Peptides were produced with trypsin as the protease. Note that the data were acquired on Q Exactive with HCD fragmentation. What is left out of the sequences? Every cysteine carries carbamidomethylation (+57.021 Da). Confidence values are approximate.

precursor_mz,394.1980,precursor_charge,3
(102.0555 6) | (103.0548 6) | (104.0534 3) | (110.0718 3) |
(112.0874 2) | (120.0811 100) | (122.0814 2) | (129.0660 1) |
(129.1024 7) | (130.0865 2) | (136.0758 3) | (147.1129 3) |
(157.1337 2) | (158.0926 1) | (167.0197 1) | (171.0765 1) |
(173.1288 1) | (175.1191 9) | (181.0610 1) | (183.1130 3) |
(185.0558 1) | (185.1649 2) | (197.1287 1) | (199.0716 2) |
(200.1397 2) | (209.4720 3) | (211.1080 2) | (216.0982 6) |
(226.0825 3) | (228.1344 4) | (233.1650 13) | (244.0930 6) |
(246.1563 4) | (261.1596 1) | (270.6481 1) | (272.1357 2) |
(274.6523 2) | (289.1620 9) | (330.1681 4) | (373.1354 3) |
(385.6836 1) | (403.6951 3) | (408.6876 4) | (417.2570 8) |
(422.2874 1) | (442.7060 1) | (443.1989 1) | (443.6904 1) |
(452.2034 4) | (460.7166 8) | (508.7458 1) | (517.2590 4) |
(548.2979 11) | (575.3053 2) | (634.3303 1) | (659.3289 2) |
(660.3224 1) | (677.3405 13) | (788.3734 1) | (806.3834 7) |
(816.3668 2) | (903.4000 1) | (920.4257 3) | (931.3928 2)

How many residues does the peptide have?
9 amino acid residues.

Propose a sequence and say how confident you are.
FLNEEMKNR, 0.99

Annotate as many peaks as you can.
* 102.0555 = immonium E
* 104.0534 = immonium M
* 112.0874 = immonium R-NH3
* 120.0811 = immonium F
* 158.0926 = y1-NH3
* 175.1191 = y1
* 200.1397 = int. LN-CO
* 216.0982 = int. NE-CO
* 226.0825 = int. NE-H2O
* 228.1344 = int. LN
* 233.1650 = a2
* 244.0930 = int. NE
* 261.1596 = b2
* 272.1357 = y2-NH3
* 274.6523 = y4^2
* 289.1620 = y2
* 330.1681 = y5-H2O^2
* 373.1354 = int. NEE
* 403.6951 = y6^2
* 417.2570 = y3
* 452.2034 = y7-NH3^2
* 460.7166 = y7^2
* 508.7458 = y8-NH3^2
* 517.2590 = y8^2
* 548.2979 = y4
* 659.3289 = y5-H2O
* 677.3405 = y5
* 788.3734 = y6-H2O
* 806.3834 = y6
* 903.4000 = y7-NH3
* 920.4257 = y7

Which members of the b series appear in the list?
b2.

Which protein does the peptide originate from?
VWFD domain-containing protein (A0A1I8H5S9), residues 2235 to 2243 (not unique: other genes encoding it, 3).

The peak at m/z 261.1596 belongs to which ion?
The m/z 261.1596 peak is b2, meaning the first 2 residues (FL), charge 1+.